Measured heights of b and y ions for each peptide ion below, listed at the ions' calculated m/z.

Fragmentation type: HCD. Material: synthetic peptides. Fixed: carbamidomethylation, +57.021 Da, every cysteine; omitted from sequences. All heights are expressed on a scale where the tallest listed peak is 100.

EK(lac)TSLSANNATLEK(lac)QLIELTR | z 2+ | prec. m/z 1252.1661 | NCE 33
1714.93 47 = y14
1486.85 67 = y12
1415.81 58 = y11
1314.76 79 = y10
744.46 64 = y6
631.38 49 = y5
518.29 82 = y4
389.25 55 = y3
330.17 84 = b2
175.12 100 = y1

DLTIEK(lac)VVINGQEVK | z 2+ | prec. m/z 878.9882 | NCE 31
1528.86 2 = y13
1427.81 7 = y12
1314.73 57 = y11
1197.67 1 = b10
1185.68 31 = y10
1083.63 6 = b9
985.57 74 = y9
970.55 13 = b8
886.50 100 = y8
871.48 11 = b7
787.43 59 = y7
772.41 12 = b6
714.41 1 = y12²⁺
674.35 69 = y6
593.35 2 = y10²⁺
572.29 12 = b5
560.30 37 = y5
542.32 11 = b9²⁺
503.28 5 = y4
493.29 2 = y9²⁺
485.78 1 = b8²⁺
443.25 39 = b4
394.22 1 = y7²⁺
375.22 9 = y3
330.17 78 = b3
246.18 15 = y2
229.12 47 = b2
147.11 28 = y1

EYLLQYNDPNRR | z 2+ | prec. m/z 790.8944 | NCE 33
1406.67 5 = b11
1288.68 1 = y10
1175.59 4 = y9
1062.51 4 = y8
1039.47 5 = b8
934.45 4 = y7
810.40 3 = b6
771.39 3 = y6
726.37 12 = y11²⁺
657.34 1 = y5
647.34 4 = b5
644.84 8 = y10²⁺
588.30 5 = y9²⁺
542.32 100 = y4
531.76 4 = y8²⁺
519.28 6 = b4
467.73 2 = y7²⁺
406.20 33 = b3
331.22 2 = y2
293.11 43 = b2
175.12 35 = y1

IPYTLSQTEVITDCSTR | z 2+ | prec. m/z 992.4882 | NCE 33
1870.89 2 = y16
1773.83 17 = y15
1610.77 27 = y14
1509.72 35 = y13
1396.64 100 = y12
1309.61 32 = y11
1181.55 63 = y10
1132.59 4 = b10
1080.50 33 = y9
1033.52 3 = b9
951.46 33 = y8
935.95 7 = y16²⁺
904.48 1 = b8
852.39 39 = y7
803.43 3 = b7
739.30 36 = y6
675.37 3 = b6
655.31 1 = y11²⁺
638.26 14 = y5
588.34 5 = b5
523.23 60 = y4
475.26 40 = b4
374.21 11 = b3
363.20 5 = y3
276.17 4 = y2
211.14 32 = b2
175.12 11 = y1

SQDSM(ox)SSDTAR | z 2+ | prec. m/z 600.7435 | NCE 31
985.39 53 = y9
955.33 7 = b9
870.36 68 = y8
636.29 20 = y6
549.26 20 = y5
462.23 28 = y4
418.16 6 = b4
392.17 16 = y7²⁺
347.20 26 = y3
331.12 31 = b3
246.16 5 = y2
216.10 100 = b2
175.12 90 = y1

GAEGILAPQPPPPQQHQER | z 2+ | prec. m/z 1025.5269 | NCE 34
1622.84 6 = y14
1509.76 18 = y13
1438.72 100 = y12
1213.61 87 = y10
1116.55 29 = y9
1019.50 21 = y8
612.34 8 = b7
607.31 59 = y10²⁺
569.28 6 = y4
558.78 16 = y9²⁺
541.30 8 = b6
428.21 15 = b5
315.13 14 = b4
258.11 10 = b3
175.12 9 = y1
129.07 4 = b2